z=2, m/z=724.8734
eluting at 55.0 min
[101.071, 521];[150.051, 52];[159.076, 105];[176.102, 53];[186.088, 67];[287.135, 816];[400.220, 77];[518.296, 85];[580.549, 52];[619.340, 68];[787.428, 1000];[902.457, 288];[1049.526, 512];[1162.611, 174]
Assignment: TGQIFDPATGQVSK (prob. 0.99)
Modified residues: none; Monoisotopic mass: 1447.7307 Da; Precursor mass error: +1.1 ppm; Intensity explained: 96%; Bond coverage: 7 of 13; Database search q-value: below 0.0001; Observed mass: 1447.732 Da; Order taken from the database: T1-G2, P7-A8, G10-K14
Ion assignments: 101.071 (immonium Q); 159.076 (b2); 186.088 (int GQ); 287.135 (b3); 400.220 (b4); 518.296 (y5); 619.340 (y6); 787.428 (y8); 902.457 (y9); 1049.526 (y10); 1162.611 (y11)

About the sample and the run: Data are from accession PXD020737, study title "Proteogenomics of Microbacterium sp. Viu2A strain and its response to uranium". Taxon: Microbacterium sp. Experimental condition: strain: Viu2A. Protein digestion was performed with trypsin. These spectra were measured on Q Exactive HF.